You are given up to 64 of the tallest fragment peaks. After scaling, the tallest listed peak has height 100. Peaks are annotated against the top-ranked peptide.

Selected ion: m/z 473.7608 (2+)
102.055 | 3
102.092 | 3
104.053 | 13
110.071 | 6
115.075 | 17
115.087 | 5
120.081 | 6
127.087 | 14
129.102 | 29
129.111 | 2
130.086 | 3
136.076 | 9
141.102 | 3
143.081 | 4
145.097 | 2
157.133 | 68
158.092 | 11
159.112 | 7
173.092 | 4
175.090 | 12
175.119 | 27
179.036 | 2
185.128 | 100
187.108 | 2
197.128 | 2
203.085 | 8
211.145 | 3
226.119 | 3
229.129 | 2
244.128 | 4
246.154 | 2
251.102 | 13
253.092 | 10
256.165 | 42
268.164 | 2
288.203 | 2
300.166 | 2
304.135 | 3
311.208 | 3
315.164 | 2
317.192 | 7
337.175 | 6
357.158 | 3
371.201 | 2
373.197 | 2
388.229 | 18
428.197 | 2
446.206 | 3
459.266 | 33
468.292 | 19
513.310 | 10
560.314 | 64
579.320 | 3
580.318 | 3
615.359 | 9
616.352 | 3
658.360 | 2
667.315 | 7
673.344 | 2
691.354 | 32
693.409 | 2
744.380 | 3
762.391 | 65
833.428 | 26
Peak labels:
175.119	y1+ +R
246.154	y2+ +A
317.192	y3+ +A
388.229	y4+ +A
459.266	y5+ +A
560.314	y6+ +T
691.354	y7+ +M
762.391	y8+ +A
833.428	y9+ +A
185.128	b2+ +LA
256.165	b3+ +A
158.092	y1-NH3+
229.129	y2-NH3+
300.166	y3-NH3+
371.201	y4-NH3+
673.344	y7-H2O+
337.175	y7-H2O++
744.380	y8-H2O+
157.133	a2+
115.087	internal AA-CO
143.081	internal AA
145.097	internal TA-CO
173.092	internal TA
175.090	internal AM-CO
203.085	internal AM
226.119	internal TAA-H2O
244.128	internal TAA
315.164	internal TAAA
104.053	imm(M)
Potential peptides:
1. LAAMTAAAAR (prob. 99%)
PTMs: none; Elemental formula: C39H71N13O12S; Theoretical neutral mass: 945.5066 Da; Matched intensity: 73%; Backbone bonds with an ion: 9 of 9; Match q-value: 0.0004; Observed mass: 945.507 Da

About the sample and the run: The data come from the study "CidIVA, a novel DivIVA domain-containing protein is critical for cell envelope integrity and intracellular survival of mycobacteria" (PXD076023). Experimental condition: organism: Mycobacterium smegmatis; material: cell lysate immunoprecipitate; treatment: anti-FLAG pull-down; time: 12 h growth. The protease here was trypsin. The measurements used orbitrap as the mass spectrometer and HCD for fragmentation.